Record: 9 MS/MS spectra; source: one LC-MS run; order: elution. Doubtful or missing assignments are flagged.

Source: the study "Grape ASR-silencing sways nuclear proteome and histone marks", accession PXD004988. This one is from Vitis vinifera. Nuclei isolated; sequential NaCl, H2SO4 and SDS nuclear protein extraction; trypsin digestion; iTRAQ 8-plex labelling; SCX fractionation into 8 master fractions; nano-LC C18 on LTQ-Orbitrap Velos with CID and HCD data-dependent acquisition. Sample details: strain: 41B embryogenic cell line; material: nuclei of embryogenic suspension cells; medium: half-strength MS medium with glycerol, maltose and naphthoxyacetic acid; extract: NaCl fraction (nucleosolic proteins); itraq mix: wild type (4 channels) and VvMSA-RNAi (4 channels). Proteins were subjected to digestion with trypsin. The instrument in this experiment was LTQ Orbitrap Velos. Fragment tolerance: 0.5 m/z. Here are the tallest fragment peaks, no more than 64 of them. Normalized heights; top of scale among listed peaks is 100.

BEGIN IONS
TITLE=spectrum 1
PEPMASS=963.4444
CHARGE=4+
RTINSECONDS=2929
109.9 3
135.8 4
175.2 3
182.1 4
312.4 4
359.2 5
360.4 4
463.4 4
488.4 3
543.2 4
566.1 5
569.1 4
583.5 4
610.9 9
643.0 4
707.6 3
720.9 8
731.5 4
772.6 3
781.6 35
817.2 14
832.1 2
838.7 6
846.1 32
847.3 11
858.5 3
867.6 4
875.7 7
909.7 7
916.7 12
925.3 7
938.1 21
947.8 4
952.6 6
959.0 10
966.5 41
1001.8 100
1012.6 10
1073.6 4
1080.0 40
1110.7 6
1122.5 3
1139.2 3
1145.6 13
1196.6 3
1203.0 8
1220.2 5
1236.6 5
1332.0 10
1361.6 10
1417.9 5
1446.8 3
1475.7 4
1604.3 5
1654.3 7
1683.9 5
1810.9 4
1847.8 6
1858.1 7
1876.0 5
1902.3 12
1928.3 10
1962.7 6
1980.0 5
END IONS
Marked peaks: {"175.2": "y1", "488.4": "y4", "610.9": "y9²⁺", "817.2": "y13²⁺", "909.7": "y15²⁺", "938.1": "y16²⁺", "966.5": "y17²⁺", "1001.8": "y18²⁺", "1080.0": "y20²⁺", "1203.0": "y22²⁺", "583.5": "b2", "1012.6": "b6", "1446.8": "y11-H2O", "1475.7": "y27-H2O²⁺", "1196.6": "b8-NH3", "781.6": "y12²⁺ or b11²⁺", "959.0": "p-H2O⁴⁺"}
Ranking: {"[+304.2054]-DYANN[+0.9840]ENSFSNMGVAGGQGAPEDGEGGK[+304.2054]PSER": 0.45, "[+304.2054]-DYAN[+0.9840]NENSFSNMGVAGGQGAPEDGEGGK[+304.2054]PSER": 0.35, "[+304.2054]-DYANNENSFSN[+0.9840]MGVAGGQGAPEDGEGGK[+304.2054]PSER": 0.05}

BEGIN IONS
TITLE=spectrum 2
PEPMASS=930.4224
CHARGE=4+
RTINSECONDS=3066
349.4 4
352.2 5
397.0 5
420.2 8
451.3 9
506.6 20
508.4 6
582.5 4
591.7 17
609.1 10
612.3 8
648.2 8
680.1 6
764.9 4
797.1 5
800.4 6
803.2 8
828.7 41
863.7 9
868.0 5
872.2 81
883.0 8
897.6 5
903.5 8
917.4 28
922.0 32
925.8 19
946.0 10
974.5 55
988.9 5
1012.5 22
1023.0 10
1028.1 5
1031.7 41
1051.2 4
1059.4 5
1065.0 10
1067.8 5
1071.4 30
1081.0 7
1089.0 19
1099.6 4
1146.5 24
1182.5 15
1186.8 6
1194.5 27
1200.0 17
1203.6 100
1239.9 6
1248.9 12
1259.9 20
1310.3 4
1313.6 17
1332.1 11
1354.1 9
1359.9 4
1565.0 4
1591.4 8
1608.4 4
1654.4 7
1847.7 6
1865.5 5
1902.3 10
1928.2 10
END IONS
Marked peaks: {"451.3": "y1", "508.4": "y2", "609.1": "y3", "612.3": "y9²⁺", "800.4": "y12²⁺", "872.2": "y14²⁺", "974.5": "y16²⁺", "1146.5": "y19²⁺", "1259.9": "y21²⁺", "1310.3": "y22²⁺", "1354.1": "y23²⁺", "420.2": "b1", "1012.5": "b6", "506.6": "b6²⁺", "1099.6": "b7", "1313.6": "b9", "863.7": "y14-H2O²⁺", "1182.5": "b8-H2O", "1051.2": "b17-H2O²⁺", "828.7": "b12²⁺ or y13²⁺", "946.0": "y15²⁺ or y24³⁺", "1031.7": "b16²⁺ or y17²⁺", "1071.4": "y27³⁺ or a7", "1194.5": "y20-NH3²⁺ or y20-H2O²⁺", "925.8": "p-H2O⁴⁺"}
Ranking: {"[+304.2054]-DSFN[+0.9840]NESTLNNNDGFSGGYRPSEEGDTGK[+304.2054] selected as M+1": 0.45, "[+304.2054]-DSFNN[+0.9840]ESTLNNNDGFSGGYRPSEEGDTGK[+304.2054] selected as M+1": 0.40}

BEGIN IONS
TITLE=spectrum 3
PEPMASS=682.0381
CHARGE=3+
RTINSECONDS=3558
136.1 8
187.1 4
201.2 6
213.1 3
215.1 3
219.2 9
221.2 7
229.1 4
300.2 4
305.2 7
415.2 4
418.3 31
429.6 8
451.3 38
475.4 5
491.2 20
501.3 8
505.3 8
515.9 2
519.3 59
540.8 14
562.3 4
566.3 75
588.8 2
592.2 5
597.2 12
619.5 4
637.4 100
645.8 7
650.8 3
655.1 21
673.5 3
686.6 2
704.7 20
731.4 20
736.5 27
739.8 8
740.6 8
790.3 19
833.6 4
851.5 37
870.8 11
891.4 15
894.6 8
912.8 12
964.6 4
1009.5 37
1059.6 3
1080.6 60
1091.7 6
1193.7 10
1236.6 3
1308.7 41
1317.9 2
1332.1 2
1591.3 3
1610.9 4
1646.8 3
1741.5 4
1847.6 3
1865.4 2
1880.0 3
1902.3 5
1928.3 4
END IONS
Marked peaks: {"451.3": "y1", "566.3": "y2", "637.4": "y3", "736.5": "y4", "851.5": "y5", "964.6": "y6", "418.3": "b1", "519.3": "b2", "731.4": "b4", "894.6": "b5", "1009.5": "b6", "505.3": "b6²⁺", "1080.6": "b7", "540.8": "b7²⁺", "1193.7": "b8", "597.2": "b8²⁺", "1308.7": "b9", "655.1": "b9²⁺", "704.7": "b10²⁺", "739.8": "b11²⁺", "619.5": "y3-H2O", "833.6": "y5-H2O", "501.3": "b2-H2O", "645.8": "b9-H2O²⁺", "136.1": "imm(Y)"}
Ranking: {"[+304.2054]-LTPDYDALDVAN[+0.9840]K[+304.2054]": 0.99}
Calculated mass: 2043.0986 Da
Backbone bonds with an ion: 11 of 12
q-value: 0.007

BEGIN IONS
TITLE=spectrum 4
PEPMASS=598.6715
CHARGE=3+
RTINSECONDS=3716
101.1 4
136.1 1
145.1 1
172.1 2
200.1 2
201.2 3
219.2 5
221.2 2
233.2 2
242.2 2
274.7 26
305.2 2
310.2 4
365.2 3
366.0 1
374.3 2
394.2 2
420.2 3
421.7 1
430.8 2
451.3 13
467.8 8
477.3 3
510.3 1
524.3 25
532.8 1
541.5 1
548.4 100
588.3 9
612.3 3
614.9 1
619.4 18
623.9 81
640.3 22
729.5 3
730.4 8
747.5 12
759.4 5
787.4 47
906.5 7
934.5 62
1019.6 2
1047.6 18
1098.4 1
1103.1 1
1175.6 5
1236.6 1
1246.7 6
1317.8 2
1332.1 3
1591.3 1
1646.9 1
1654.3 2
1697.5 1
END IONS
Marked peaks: {"451.3": "y1", "548.4": "y2", "274.7": "y2²⁺", "619.4": "y3", "310.2": "y3²⁺", "747.5": "y4", "374.3": "y4²⁺", "430.8": "y5²⁺", "1317.8": "y8", "420.2": "b1", "477.3": "b2", "640.3": "b3", "787.4": "b4", "934.5": "b5", "467.8": "b5²⁺", "1047.6": "b6", "524.3": "b6²⁺", "1175.6": "b7", "588.3": "b7²⁺", "1246.7": "b8", "623.9": "b8²⁺", "729.5": "y4-H2O", "730.4": "y4-NH3", "612.3": "a3", "759.4": "a4", "906.5": "a5", "136.1": "imm(Y)"}
Ranking: {"[+304.2054]-N[+0.9840]GYFFIQAPK[+304.2054]": 0.99}
Calculated mass: 1792.9973 Da
Backbone bonds with an ion: 9 of 9
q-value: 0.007

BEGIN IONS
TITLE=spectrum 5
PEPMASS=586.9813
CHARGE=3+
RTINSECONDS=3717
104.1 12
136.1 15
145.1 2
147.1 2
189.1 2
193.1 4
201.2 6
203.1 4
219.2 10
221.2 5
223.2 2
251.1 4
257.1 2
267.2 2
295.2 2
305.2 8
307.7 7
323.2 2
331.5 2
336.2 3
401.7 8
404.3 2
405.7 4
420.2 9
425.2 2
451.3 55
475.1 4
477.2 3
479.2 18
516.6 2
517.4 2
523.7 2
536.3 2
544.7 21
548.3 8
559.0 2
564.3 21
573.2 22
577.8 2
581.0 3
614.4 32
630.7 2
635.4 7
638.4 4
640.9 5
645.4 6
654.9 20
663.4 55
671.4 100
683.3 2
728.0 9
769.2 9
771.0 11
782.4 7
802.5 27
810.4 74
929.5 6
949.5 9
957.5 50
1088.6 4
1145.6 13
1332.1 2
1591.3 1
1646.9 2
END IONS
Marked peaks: {"451.3": "y1", "614.4": "y2", "307.7": "y2²⁺", "671.4": "y3", "336.2": "y3²⁺", "802.5": "y4", "401.7": "y4²⁺", "949.5": "y5", "475.1": "y5²⁺", "420.2": "b1", "477.2": "b2", "564.3": "b3", "663.4": "b4", "810.4": "b5", "405.7": "b5²⁺", "957.5": "b6", "479.2": "b6²⁺", "1088.6": "b7", "544.7": "b7²⁺", "1145.6": "b8", "573.2": "b8²⁺", "654.9": "b9²⁺", "645.4": "b4-H2O", "536.3": "a3", "635.4": "a4", "581.0": "p-H2O³⁺", "104.1": "imm(M)", "136.1": "imm(Y)"}
Ranking: {"[+304.2054]-N[+0.9840]GSVFFMGYK[+304.2054]": 0.99}
Calculated mass: 1757.9272 Da
Backbone bonds with an ion: 9 of 9
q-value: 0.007

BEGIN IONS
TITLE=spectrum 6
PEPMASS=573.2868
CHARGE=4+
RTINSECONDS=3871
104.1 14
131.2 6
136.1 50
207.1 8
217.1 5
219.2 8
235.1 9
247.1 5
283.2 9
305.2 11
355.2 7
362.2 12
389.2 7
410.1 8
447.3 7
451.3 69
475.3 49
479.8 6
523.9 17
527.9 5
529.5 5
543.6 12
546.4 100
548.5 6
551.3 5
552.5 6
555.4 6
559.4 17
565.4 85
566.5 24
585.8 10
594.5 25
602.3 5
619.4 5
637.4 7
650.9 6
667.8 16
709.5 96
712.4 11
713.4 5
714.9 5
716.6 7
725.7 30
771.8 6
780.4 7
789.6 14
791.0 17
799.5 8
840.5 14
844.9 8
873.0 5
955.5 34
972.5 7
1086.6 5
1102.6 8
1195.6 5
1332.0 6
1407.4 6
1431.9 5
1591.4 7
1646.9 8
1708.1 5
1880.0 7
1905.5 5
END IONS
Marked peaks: {"451.3": "y1", "565.4": "y2", "283.2": "y2²⁺", "712.4": "y3", "799.5": "y4", "1086.6": "y7", "543.6": "y7²⁺", "594.5": "y8²⁺", "667.8": "y9²⁺", "725.7": "y10²⁺", "791.0": "y11²⁺", "362.2": "b1", "475.3": "b2", "546.4": "b3", "709.5": "b4", "355.2": "b4²⁺", "840.5": "b5", "955.5": "b6", "1102.6": "b7", "602.3": "b8²⁺", "789.6": "b12²⁺", "716.6": "y10-H2O²⁺", "650.9": "b9-H2O²⁺", "780.4": "b12-H2O²⁺", "447.3": "a2", "104.1": "imm(M)", "136.1": "imm(Y)", "566.5": "y2 13C", "713.4": "y3 13C"}
Ranking: {"[+304.2054]-GIAYMDFTDGDSFNK[+304.2054] selected as M+1": 0.99}
Calculated mass: 2288.1245 Da
Backbone bonds with an ion: 12 of 14

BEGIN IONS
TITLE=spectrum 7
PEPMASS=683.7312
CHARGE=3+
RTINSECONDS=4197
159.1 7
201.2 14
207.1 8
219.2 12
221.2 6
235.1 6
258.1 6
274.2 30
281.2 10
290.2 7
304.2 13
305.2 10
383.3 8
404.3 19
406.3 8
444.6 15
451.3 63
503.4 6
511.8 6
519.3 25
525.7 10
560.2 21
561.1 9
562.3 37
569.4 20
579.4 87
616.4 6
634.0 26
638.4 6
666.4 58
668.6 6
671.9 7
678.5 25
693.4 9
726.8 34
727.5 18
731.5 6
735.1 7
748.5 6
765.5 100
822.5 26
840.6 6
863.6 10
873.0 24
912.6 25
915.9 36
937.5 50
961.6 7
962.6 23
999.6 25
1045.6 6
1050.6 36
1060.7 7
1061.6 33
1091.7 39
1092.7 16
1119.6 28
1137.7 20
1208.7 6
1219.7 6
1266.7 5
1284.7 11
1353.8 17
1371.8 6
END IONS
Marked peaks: {"451.3": "y1", "579.4": "y2", "290.2": "y2²⁺", "678.5": "y3", "912.6": "y5", "999.6": "y6", "406.3": "b1", "519.3": "b2", "666.4": "b3", "937.5": "b6", "1050.6": "b7", "525.7": "b7²⁺", "1137.7": "b8", "569.4": "b8²⁺", "1371.8": "b10", "562.3": "y2-NH3", "1119.6": "b8-H2O", "560.2": "b8-H2O²⁺", "1353.8": "b10-H2O", "726.8": "b11-H2O²⁺", "638.4": "a3", "634.0": "b9-H2O²⁺ or y9-H2O²⁺", "765.5": "y4 or b4", "822.5": "b5 or y12²⁺", "1284.7": "y9 or b9"}
Ranking: {"[+304.2054]-TLFVGN[+0.9840]LSFSVQK[+304.2054]": 0.99}
Calculated mass: 2048.1768 Da
Backbone bonds with an ion: 9 of 12
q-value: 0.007

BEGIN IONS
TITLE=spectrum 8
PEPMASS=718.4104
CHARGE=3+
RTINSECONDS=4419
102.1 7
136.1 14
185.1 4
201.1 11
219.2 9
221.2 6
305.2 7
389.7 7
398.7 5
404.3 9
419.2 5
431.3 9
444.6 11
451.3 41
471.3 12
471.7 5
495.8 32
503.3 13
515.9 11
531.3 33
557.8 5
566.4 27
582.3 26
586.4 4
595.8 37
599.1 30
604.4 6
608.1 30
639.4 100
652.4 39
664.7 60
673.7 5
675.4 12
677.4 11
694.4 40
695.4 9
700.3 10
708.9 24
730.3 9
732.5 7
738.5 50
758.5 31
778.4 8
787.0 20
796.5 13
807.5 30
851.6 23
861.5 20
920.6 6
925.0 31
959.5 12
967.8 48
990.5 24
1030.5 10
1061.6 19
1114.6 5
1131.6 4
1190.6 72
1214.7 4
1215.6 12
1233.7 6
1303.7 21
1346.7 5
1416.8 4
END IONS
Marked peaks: {"451.3": "y1", "566.4": "y2", "694.4": "y3", "807.5": "y4", "404.3": "y4²⁺", "920.6": "y5", "419.2": "b1", "582.3": "b2", "796.5": "b4", "398.7": "b4²⁺", "959.5": "b5", "1030.5": "b6", "515.9": "b6²⁺", "1131.6": "b7", "730.3": "b10²⁺", "851.6": "b12²⁺", "778.4": "b4-H2O", "1114.6": "b7-NH3", "1214.7": "b8-H2O", "1215.6": "b8-NH3", "608.1": "b8-H2O²⁺", "664.7": "b9-H2O²⁺", "677.4": "b3-H2O or y3-NH3", "136.1": "imm(Y)"}
Ranking: {"[+304.2054]-NYITYATTLLQDK[+304.2054] selected as M+1": 0.99}
Calculated mass: 2151.2037 Da
Backbone bonds with an ion: 11 of 12

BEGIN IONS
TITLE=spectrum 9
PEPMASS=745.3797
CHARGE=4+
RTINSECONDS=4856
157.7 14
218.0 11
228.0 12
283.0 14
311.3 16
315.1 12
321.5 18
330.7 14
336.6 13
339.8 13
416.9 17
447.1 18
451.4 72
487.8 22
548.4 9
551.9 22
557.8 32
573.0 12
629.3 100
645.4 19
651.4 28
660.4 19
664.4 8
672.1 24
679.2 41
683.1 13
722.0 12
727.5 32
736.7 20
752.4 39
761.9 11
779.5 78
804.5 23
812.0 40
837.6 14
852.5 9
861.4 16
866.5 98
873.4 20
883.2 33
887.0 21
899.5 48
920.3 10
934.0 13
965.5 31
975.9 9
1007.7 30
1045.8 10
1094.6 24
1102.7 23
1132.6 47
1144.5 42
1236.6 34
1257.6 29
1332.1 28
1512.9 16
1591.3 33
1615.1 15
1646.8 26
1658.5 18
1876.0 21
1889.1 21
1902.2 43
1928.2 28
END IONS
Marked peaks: {"451.4": "y1", "866.5": "y5", "965.5": "y6", "1094.6": "y7", "812.0": "y12²⁺", "861.4": "y13²⁺", "752.4": "b4", "899.5": "b5", "1144.5": "b7", "1257.6": "b8", "1007.7": "b15²⁺", "852.5": "y13-H2O²⁺", "934.0": "b14-H2O²⁺"}
Ranking: {"[+304.2054]-GFDQFMNLVVDNTVEVN[+0.9840]GNEK[+304.2054]": 0.90, "[+304.2054]-GFDQFMNLVVDNTVEVNGN[+0.9840]EK[+304.2054]": 0.05}
Too few site-determining ions to place the modification firmly.
Calculated mass: 2977.4953 Da
Backbone bonds with an ion: 9 of 20